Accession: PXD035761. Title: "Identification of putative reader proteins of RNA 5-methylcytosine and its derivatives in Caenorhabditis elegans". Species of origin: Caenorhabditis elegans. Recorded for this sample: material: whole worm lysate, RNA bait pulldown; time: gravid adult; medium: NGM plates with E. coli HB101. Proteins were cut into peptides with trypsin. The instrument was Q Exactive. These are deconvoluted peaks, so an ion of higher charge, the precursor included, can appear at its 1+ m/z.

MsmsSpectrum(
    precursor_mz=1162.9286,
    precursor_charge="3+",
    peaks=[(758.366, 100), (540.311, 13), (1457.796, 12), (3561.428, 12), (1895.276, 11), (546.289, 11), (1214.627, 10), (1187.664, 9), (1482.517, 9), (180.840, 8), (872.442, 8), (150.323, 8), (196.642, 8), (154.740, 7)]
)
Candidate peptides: {"AVIANAPSSDAHVQQLEQAVATAETLIPDLEER": "low, 60%", "another sequence or form": "low, 40%"}
Neutral mass: 3485.764 Da
Annotated peaks: 540.311: b6, 546.289: y4, 758.366: y6, 1214.627: y10